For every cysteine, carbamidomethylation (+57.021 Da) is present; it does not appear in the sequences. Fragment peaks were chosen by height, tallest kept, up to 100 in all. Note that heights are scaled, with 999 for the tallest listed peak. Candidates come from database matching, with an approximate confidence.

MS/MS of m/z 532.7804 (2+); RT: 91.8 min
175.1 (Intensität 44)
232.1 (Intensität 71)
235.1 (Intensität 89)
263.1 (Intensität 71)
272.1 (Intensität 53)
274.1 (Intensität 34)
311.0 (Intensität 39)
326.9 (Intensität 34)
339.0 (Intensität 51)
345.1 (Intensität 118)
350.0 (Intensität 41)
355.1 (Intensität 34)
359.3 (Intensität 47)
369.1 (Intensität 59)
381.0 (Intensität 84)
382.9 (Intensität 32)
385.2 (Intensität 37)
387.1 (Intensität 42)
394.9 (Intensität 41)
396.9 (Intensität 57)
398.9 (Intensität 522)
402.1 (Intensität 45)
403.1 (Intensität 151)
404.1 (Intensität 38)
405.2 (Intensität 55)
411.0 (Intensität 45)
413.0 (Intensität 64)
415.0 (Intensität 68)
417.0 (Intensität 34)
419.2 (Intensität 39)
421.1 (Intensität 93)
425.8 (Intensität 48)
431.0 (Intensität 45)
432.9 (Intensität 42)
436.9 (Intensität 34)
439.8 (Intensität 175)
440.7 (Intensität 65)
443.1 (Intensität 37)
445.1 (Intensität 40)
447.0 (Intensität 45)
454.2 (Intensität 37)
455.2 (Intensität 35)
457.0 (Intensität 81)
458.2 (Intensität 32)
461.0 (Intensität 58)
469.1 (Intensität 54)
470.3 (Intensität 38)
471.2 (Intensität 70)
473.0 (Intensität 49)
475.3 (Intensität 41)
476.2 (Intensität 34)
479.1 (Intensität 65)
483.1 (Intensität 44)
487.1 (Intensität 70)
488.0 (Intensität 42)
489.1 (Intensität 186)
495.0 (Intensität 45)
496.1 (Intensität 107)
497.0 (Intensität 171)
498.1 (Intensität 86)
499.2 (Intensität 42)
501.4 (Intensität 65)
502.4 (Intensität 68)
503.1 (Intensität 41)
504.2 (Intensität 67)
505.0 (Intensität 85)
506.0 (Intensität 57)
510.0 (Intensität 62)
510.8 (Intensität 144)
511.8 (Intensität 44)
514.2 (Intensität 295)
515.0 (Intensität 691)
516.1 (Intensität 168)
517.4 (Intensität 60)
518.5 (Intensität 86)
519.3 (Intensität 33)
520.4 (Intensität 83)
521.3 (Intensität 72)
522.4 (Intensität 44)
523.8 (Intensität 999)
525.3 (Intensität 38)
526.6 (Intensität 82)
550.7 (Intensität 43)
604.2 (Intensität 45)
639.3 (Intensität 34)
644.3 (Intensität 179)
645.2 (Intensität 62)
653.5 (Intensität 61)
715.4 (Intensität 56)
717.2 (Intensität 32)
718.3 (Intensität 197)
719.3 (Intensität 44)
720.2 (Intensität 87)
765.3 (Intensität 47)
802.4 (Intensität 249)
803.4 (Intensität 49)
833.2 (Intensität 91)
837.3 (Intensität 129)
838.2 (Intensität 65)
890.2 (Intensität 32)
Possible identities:
1. DFSALWIGR	high, 99%
PTMs: none; Elemental formula: C50H73N13O13; Calculated monoisotopic mass: 1063.5451 Da; Mass error: +1.1 ppm; Backbone bonds with an ion: 6 of 8; Species: Escherichia coli; Measured neutral mass: 1063.546 Da
Assigned peaks:
| m/z | ion |
|---|---|
| 175.1 | y1 |
| 232.1 | y2 |
| 235.1 | a2 |
| 263.1 | b2 |
| 345.1 | y3 |
| 350.0 | b3 |
| 403.1 | b4-18 |
| 404.1 | b4-18 iso1 |
| 421.1 | b4 |
| 514.2 | y4-17 |
| 523.8 | precursor-18^2 |
| 644.3 | y5 |
| 645.2 | y5 iso1 |
| 715.4 | y6 |
| 720.2 | b6 |
| 802.4 | y7 |
| 803.4 | y7 iso1 |
| 833.2 | b7 |
| 890.2 | b8 |

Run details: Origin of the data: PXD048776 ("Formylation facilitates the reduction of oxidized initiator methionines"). The biological source of the sample is Escherichia coli. The sample: method: C18 nanoLC, Orbitrap Fusion Lumos, positive mode, DDA CID. Proteins were subjected to digestion with trypsin. Ion dissociation was performed by CID. The fragment scans are low resolution (about ±0.5 m/z).